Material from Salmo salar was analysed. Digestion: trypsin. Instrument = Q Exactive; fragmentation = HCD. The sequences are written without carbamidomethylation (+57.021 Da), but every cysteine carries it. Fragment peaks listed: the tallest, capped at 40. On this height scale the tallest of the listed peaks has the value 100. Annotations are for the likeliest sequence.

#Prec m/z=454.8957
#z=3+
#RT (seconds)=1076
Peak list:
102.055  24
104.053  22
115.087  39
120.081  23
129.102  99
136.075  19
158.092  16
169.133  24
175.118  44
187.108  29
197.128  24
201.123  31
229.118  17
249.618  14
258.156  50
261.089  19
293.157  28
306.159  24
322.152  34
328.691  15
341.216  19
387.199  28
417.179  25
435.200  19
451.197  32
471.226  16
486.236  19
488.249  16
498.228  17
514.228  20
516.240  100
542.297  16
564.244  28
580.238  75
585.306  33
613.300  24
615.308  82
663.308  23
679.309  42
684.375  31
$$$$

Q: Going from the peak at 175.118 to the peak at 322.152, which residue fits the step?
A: The residue matching the gap of 147.034 is methionine (M) with oxidation, residue mass 147.035.

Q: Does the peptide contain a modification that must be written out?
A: Yes, the peptide has oxidation on M10.

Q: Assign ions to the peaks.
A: y1 175.118, y2 322.152, y3 451.197, y4 580.238, y5 679.309, b4 488.249, b5 585.306, b5++ 293.157, b6 684.375, y1-NH3 158.092, y2-CH4SO 258.156, y3-CH4SO 387.199, y4-CH4SO 516.240, y5-CH4SO 615.308, b4-NH3 471.226, KMEP internal 486.236, immonium E 102.055, immonium M 104.053

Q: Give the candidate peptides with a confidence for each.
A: {"VKMEPVVEEM(+15.99)R": "98%"}

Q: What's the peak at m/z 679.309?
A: That peak, m/z 679.309, is y5: the last 5 residues (VEEMR), charge 1+.

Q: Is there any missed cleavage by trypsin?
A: 1, located after K2.

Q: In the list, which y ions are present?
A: y1, y2, y3, y4 and y5.

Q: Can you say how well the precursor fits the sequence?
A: The calculated m/z is 454.8967, so the error is -2.2 ppm.